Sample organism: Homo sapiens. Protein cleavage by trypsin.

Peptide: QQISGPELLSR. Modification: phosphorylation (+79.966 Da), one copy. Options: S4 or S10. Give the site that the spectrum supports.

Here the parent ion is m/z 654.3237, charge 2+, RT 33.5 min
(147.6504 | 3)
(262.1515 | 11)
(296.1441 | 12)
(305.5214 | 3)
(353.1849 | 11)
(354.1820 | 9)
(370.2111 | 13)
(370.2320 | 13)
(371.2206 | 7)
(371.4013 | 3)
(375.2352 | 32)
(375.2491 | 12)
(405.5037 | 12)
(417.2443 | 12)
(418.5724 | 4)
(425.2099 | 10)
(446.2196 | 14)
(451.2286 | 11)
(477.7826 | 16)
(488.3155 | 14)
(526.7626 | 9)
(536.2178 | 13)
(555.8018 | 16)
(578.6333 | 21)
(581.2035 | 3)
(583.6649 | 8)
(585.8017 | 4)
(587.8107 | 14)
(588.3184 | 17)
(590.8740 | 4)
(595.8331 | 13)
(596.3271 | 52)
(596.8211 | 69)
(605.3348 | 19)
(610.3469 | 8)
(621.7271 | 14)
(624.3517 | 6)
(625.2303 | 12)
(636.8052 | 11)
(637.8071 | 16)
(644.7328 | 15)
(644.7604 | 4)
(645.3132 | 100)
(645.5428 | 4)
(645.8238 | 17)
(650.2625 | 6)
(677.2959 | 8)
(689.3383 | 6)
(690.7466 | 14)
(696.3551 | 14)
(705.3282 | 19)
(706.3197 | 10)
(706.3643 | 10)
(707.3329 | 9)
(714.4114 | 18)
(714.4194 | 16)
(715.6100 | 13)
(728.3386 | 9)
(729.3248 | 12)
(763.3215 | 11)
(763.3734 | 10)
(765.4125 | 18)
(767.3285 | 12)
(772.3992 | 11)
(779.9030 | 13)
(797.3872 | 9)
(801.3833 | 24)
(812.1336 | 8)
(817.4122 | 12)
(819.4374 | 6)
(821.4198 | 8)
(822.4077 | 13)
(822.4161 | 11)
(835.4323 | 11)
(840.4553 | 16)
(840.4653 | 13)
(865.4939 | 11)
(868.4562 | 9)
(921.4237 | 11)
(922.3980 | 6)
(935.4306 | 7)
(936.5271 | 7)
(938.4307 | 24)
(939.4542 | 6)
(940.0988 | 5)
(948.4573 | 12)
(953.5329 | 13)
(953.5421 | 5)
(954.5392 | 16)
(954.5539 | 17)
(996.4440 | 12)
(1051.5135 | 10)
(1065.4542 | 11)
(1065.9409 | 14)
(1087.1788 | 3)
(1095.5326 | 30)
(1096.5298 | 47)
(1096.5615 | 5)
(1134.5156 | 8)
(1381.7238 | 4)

Ion(s) y3 at 375.2352, y4 at 488.3155 and y6 at 714.4114: match for S4, no match for S10. S4 is the site: QQIS[+79.9663]GPELLSR.

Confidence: secure
What each peak is: 262.1515 [y2], 353.1849 [b3-NH3], 370.2111 [b3], 375.2352 [y3], 488.3155 [y4], 605.3348 [precursor-H3PO4++], 645.3132 [precursor-H2O++], 714.4114 [y6], 835.4323 [b8-H3PO4], 840.4553 [y8-H3PO4], 921.4237 [y8-NH3], 938.4307 [y8], 953.5421 [y9-H3PO4], 1051.5135 [y9]